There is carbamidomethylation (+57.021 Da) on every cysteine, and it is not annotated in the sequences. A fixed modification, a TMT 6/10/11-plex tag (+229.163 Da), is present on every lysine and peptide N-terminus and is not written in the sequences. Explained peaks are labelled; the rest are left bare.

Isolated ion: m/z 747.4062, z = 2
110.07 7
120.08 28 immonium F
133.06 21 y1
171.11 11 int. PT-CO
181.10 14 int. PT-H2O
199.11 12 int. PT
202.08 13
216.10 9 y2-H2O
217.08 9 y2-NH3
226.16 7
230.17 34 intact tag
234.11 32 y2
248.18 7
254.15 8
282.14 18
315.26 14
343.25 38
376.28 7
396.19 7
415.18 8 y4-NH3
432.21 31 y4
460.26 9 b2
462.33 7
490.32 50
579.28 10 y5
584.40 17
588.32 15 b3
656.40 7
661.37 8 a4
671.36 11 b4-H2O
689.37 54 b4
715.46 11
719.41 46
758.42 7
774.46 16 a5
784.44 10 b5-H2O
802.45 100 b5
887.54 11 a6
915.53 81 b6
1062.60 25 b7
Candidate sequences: {"TEQTLIFPTTN": "99%"}
Modified residues: only the fixed ones
Formula: C64[13C]4H109N14[15N]O22
Error: +0.2 ppm
Matched intensity: 67%
Specificity: one end was not made by the enzyme
Stretches of unproven order: T1-E2, P8-T9

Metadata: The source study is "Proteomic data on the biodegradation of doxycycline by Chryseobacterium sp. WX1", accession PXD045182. Sample organism: Chryseobacterium sp. P567. Sample details: strain: WX1; material: cells; time: 24 h; medium: doxycycline degradation medium. Proteins were subjected to digestion with trypsin. Instrument = Orbitrap Exploris 480; fragmentation = HCD.